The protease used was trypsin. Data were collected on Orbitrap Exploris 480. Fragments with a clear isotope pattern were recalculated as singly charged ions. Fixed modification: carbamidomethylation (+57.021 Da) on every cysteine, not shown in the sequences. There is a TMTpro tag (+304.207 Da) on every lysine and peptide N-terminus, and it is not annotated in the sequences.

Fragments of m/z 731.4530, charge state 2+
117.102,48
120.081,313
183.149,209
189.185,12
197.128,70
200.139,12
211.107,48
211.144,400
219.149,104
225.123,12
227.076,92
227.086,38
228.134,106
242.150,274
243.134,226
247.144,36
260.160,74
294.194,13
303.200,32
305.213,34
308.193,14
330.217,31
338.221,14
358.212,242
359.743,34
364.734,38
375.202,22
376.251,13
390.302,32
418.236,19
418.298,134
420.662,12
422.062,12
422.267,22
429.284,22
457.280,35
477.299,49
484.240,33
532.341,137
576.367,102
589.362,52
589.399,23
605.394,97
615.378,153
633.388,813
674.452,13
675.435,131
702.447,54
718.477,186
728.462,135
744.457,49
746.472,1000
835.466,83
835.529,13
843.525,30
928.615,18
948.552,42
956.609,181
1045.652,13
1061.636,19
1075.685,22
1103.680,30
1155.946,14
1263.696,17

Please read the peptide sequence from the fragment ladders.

In neutral form, the 2+ precursor at m/z 731.4530 has a mass of 1460.891 Da.

Starting from a proton (1.007), the b series reads from the N-terminus:
b1 418.298: +417.291 = L/I with the terminal +304.21
b2 532.341: +114.043 = N
b3 633.388: +101.047 = T
b4 746.472: +113.084 = L/I
b5 843.525: +97.053 = P
b6 956.609: +113.084 = L/I
b7 1103.680: +147.071 = F
Subtract the last b ion from the whole peptide (MH+, less water): 340.21 = an unread stretch

These steps get as far as LNTLPLF[gap 340.21], leaving the gaps open. Leu and Ile weigh the same, so both are written L.

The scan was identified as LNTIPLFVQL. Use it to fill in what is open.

340.21 = VQL (calculated 340.211)
Peptide mass: 1460.893 Da (calculated).

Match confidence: almost certain
Fragment annotation:
260.160	y2
418.298	b1
532.341	b2
633.388	b3
746.472	b4
843.525	b5
956.609	b6
1103.680	b7
242.150	y2-H2O
243.134	y2-NH3
615.378	b3-H2O
728.462	b4-H2O
390.302	a1
605.394	a3
718.477	a4
928.615	a6
1075.685	a7
183.149	IP-CO internal
200.139	VQ-CO internal
211.144	IP internal
219.149	FV-CO internal
228.134	VQ internal
247.144	FV internal
358.212	PLF internal
375.202	FVQ internal
457.280	PLFV internal
120.081	F immonium
305.213	cleaved tag